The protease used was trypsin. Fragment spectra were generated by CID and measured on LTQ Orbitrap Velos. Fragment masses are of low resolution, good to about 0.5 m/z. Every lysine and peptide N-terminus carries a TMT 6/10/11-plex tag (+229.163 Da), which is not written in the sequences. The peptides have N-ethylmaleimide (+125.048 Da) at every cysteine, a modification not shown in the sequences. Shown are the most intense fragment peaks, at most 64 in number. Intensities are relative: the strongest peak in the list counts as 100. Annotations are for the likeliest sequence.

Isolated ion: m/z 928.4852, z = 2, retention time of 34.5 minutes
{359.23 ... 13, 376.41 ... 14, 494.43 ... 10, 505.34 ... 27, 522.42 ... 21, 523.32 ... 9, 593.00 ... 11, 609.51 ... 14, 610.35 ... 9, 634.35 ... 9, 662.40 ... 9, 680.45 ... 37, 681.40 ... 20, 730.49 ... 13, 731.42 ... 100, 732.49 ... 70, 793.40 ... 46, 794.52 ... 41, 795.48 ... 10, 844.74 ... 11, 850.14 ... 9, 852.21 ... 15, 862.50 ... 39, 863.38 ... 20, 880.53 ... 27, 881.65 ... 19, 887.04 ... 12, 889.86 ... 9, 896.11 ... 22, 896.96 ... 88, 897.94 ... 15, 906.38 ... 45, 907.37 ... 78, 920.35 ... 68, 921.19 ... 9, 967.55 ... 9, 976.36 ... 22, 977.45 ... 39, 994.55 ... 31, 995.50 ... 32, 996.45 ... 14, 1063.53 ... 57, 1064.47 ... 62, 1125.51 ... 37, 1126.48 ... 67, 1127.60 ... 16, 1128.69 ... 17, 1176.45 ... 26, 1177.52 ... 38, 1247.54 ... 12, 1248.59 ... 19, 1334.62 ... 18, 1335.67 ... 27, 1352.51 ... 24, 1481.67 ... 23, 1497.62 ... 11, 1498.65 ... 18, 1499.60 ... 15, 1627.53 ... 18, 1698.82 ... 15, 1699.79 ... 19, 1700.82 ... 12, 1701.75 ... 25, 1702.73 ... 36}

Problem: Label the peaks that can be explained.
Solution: b1 = 359.23; y1 = 376.41; a2 = 494.43; y2 = 505.34; b2 = 522.42; b2 isotope = 523.32; y3 = 634.35; b4-H2O = 662.40; b4 = 680.45; b4 isotope = 681.40; y4 = 731.42; b5 = 793.40; y5 = 862.50; y5 isotope = 863.38; b6 = 880.53; b6 isotope = 881.65; precursor-NH3++ = 920.35; b7-NH3 = 977.45; b7 = 994.55; y7 = 1063.53; b8 = 1125.51; y9 = 1247.54; y10 or b10-NH3 = 1334.62; y11 = 1497.62

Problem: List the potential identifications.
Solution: EYSALSNMPEEK (near certain)